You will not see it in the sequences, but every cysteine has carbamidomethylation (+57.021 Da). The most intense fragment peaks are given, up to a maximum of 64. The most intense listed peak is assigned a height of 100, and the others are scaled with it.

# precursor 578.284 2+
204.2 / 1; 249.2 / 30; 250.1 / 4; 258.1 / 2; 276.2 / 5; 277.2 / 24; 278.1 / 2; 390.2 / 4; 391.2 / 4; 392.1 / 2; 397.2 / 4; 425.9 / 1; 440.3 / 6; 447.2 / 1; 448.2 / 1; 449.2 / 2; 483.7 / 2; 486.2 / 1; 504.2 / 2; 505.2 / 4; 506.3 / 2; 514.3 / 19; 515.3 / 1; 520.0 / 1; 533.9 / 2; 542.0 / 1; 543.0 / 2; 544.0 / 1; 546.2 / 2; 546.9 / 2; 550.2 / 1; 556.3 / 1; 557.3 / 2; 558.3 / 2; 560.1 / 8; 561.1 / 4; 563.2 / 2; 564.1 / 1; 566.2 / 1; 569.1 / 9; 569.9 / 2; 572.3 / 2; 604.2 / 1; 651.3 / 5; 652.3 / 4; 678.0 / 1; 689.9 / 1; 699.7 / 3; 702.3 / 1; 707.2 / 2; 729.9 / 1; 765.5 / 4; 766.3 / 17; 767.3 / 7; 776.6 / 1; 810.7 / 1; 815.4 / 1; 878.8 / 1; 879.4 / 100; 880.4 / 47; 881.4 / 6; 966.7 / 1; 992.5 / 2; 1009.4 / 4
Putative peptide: YILDM(ox)LDEK
How sure: 99%
Modified residues: oxidation on M5
Elemental formula: C51H82N10O18S
Calculated mass: 1154.5529 Da
Bonds covered: 7 of 8
Protein match: Aspartate carbamoyltransferase catalytic subunit (pyrB, P0A788)
Position in protein: 198-206
Organism: Escherichia coli
Measured neutral mass: 1154.553 Da
Order not fixed by the main ion series: Y1-I2
Peak labels: [(276.2, "y2"), (391.2, "y3"), (651.3, "y5"), (766.3, "y6"), (879.4, "y7"), (440.3, "y7 2+"), (277.2, "b2"), (390.2, "b3"), (505.2, "b4"), (652.3, "b5"), (765.5, "b6"), (1009.4, "b8"), (249.2, "a2"), (569.1, "prec-H2O 2+"), (392.1, "y3 isotope"), (506.3, "b4 isotope"), (767.3, "y6 isotope")]

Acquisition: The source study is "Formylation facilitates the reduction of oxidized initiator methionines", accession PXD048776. Species: Escherichia coli. Experimental condition: method: C18 nanoLC, Orbitrap Fusion Lumos, positive mode, DDA CID. The sample was digested using trypsin. Ions fragmented via CID. MS2 resolution: low (0.5 m/z tolerance).